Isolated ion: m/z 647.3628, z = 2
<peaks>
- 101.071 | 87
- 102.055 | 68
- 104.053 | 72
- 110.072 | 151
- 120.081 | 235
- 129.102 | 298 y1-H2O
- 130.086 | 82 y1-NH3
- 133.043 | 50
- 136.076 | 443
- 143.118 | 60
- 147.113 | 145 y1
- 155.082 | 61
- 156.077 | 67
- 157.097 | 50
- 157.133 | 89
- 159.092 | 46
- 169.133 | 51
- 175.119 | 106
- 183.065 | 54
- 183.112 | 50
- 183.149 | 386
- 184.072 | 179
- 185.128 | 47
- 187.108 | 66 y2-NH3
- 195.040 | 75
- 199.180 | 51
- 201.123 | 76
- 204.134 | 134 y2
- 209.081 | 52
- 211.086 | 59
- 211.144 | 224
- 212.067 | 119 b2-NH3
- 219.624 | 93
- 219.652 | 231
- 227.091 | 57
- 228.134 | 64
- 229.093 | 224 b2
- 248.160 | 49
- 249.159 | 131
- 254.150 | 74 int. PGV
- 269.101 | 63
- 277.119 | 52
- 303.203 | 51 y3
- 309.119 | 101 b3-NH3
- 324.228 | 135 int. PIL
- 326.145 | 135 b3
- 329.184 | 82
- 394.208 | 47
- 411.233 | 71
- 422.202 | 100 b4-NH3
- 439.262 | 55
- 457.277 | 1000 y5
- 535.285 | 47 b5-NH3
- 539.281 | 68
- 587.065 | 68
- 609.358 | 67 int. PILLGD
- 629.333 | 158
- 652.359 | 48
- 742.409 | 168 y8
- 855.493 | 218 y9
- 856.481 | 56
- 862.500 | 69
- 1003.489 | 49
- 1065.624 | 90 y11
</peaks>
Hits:
1) NNPILLGDPGVGK: 99%
PTMs: none; Calculated monoisotopic mass: 1292.7089 Da; Error: +1.7 ppm; Share of listed intensity explained: 43%; Bonds covered: 8 of 12; Measured neutral mass: 1292.711 Da; Residues the ladder does not order: L6-D8, P9-G10

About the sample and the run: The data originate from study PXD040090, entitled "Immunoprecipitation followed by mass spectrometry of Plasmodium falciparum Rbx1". The sample comes from Plasmodium falciparum 3D7. Recorded for this sample: genotype: episomal PfRbx1-myc expression; treatment: Myc-Trap immunoprecipitation; extract: anti-Myc immunoprecipitate eluate. Proteins were proteolysed with trypsin. MS instrument: Q Exactive HF | fragmentation: HCD.